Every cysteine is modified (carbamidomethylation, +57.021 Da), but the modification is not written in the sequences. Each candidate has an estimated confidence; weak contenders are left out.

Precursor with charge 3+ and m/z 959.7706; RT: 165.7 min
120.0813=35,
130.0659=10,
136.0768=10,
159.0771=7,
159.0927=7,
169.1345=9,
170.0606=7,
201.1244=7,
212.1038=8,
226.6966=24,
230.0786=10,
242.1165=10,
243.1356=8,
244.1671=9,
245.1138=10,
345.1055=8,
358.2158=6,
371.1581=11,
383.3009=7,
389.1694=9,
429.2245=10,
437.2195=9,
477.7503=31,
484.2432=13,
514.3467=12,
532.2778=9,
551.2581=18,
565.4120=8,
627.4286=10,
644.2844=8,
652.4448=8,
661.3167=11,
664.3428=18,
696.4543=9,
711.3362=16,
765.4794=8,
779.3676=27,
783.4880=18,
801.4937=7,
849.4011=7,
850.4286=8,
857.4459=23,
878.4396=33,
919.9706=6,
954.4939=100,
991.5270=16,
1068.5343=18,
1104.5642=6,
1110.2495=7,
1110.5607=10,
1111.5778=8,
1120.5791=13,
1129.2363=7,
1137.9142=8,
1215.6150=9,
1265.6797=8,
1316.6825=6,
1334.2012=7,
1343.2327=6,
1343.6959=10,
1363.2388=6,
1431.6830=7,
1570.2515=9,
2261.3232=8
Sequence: SATELFEAYSMAEMTFNPPVESSNPK
Estimated confidence: strong
Modifications: none; Formula: C126H189N29O44S2; Precursor error: +0.5 ppm; Backbone bonds with an ion: 11 of 25; Protein: Nucleolar complex protein 3 homolog (NOC3L, Q8WTT2); Residues the ladder does not order: S1-A2, T3-E4, L5-A8, Y9-T15, P19-V20, P25-K26
What each peak is: y9 (954.49); F immonium (120.08); y9 2+ (477.75); y8 (857.45); y10 (1068.53); b5-H2O (484.24); b4-H2O (371.16); y6 (661.32); Y immonium (136.08); y8 2+ (429.22); b3-H2O (242.12); y2 (244.17); y5 (532.28); y11 (1215.62); b4 (389.17); y6-NH3 (644.28); internal EL (243.14); internal NP (212.10); b2 (159.08); b8 (849.40); y3 (358.22)

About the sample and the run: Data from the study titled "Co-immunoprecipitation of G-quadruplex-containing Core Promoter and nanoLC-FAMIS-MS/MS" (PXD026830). Biological source: Homo sapiens. Proteins were proteolysed with trypsin. Instrument: Orbitrap Exploris 480; fragmentation: HCD.